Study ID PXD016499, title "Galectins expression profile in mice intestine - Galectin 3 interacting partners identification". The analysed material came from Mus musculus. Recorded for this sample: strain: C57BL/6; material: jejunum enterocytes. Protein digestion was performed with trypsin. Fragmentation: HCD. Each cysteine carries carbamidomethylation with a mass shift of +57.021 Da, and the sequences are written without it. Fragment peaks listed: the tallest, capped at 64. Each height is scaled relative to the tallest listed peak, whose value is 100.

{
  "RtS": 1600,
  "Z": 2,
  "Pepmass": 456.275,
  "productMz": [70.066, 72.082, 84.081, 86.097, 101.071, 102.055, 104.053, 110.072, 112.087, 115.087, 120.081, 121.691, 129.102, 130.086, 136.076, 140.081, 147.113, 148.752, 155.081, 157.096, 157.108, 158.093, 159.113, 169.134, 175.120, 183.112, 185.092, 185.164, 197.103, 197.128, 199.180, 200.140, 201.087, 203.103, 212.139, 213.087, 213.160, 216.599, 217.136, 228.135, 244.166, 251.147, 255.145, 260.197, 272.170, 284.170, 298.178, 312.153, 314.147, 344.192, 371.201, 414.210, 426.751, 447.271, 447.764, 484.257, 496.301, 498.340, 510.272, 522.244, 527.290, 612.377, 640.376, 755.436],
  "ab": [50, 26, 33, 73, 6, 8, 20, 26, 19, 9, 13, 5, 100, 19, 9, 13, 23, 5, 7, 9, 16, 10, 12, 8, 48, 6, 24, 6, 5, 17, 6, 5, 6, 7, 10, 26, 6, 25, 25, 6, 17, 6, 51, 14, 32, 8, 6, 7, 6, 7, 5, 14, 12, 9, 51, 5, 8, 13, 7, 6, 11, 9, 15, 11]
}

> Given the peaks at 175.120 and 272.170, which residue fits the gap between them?
The distance between the peaks is 97.050, which fits the residue mass of proline (P), 97.053.

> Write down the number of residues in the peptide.
Number of residues: 8.

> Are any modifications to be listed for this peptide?
No, none to report.

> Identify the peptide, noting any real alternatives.
1) RGAEILPR [99%]

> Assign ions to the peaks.
| m/z | ion |
|---|---|
| 70.066 | P immonium |
| 86.097 | L/I immonium |
| 102.055 | E immonium |
| 112.087 | R-NH3 immonium |
| 157.108 | y1-H2O |
| 158.093 | y1-NH3 |
| 175.120 | y1 |
| 197.103 | b2-NH3 |
| 255.145 | y2-NH3 |
| 272.170 | y2 |
| 414.210 | b4 |
| 447.271 | precursor-H2O^2 |
| 447.764 | precursor-NH3^2 |
| 498.340 | y4 |
| 510.272 | b5-NH3 |
| 527.290 | b5 |
| 612.377 | a6 |
| 640.376 | b6 |
| 755.436 | y7 |

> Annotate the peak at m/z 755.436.
The peak at m/z 755.436 is y7: the last 7 residues (GAEILPR), charge 1+.

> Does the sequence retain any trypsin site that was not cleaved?
1 found, after R1.

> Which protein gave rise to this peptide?
Unconventional myosin-VI (Myo6, Q64331), residues 1217 to 1224.

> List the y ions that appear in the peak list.
y1, y2, y4 and y7.